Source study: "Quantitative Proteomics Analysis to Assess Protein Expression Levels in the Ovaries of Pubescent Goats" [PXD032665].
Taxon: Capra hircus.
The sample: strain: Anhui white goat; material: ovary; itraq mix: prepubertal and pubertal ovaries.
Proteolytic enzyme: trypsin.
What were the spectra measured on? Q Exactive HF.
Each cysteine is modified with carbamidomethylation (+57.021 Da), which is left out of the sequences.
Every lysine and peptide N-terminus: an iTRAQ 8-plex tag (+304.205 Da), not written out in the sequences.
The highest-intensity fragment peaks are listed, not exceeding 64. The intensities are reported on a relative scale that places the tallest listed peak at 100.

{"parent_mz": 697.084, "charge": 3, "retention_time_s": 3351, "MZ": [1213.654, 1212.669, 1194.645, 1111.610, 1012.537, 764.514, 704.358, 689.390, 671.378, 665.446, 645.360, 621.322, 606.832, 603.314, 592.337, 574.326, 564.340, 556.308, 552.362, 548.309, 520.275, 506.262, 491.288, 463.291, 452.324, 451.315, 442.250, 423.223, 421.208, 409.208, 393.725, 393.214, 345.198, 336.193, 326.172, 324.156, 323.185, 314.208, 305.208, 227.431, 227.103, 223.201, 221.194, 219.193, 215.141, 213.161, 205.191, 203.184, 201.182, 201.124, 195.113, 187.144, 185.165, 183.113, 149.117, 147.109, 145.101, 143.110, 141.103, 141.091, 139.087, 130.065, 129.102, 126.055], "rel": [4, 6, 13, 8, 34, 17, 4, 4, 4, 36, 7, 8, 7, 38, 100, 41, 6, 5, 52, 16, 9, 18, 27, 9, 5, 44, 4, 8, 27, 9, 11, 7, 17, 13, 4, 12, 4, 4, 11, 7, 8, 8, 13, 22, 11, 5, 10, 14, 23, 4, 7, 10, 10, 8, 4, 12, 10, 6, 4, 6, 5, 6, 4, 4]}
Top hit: WTPPPEVTLVLTK
P(correct): 99%
Molecular formula: C85[13C]14H161N21[15N]2O25 | Matched intensity: 60% | Precursor neutral mass: 2088.230 Da | Termini: one end was not made by the enzyme
Peak assignments: 183.113 -> VT-H2O internal, 185.165 -> LV-CO internal, 195.113 -> PP internal, 201.124 -> VT internal, 213.161 -> LV internal, 227.103 -> PE internal, 305.208 -> cleaved tag, 314.208 -> VTL internal, 324.156 -> PPE internal, 326.172 -> PEV internal, 393.214 -> TPPP internal, 421.208 -> PPPE internal, 423.223 -> PPEV internal, 451.315 -> y1, 463.291 -> a1, 491.288 -> b1, 520.275 -> PPPEV internal, 552.362 -> y2, 564.340 -> a2, 574.326 -> b2-H2O, 592.337 -> b2, 621.322 -> PPPEVT internal, 665.446 -> y3, 671.378 -> b3-H2O, 689.390 -> b3, 764.514 -> y4, 1012.537 -> b6, 1111.610 -> b7, 1194.645 -> b8-H2O